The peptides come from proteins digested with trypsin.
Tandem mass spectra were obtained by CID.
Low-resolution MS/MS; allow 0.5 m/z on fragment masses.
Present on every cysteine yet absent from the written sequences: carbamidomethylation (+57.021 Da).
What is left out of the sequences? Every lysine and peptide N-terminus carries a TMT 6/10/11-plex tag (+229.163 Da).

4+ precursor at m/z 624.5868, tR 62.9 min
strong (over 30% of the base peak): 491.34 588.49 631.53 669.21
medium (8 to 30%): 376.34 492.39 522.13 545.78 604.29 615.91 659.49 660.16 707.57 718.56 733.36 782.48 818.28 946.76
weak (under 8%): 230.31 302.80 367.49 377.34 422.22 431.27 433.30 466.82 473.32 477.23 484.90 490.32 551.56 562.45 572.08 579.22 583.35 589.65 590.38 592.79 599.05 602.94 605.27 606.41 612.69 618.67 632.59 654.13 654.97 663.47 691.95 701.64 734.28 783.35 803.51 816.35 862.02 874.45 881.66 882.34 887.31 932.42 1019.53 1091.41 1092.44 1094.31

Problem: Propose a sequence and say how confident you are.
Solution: DHENRLEALQQAQEIDK
Reliability: high, 99%

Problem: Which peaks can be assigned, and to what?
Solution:
302.80 y(3)^2
367.49 y(4)^2
376.34 y(1)
377.34 y(1) isotope
466.82 y(6)^2
473.32 y(2)-18
491.34 y(2)
492.39 y(2) isotope
522.13 b(11)^3
545.78 b(12)^3
562.45 b(7)^2
588.49 b(13)^3
604.29 y(3)
605.27 y(3) isotope
631.53 b(14)^3
669.21 b(15)^3
707.57 b(16)^3
718.56 b(10)^2
733.36 y(4)
734.28 y(4) isotope
782.48 b(11)^2
818.28 b(12)^2
881.66 b(5)
882.34 b(13)^2
946.76 b(14)^2

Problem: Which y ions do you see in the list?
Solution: y1, y2, y3, y4 and y6.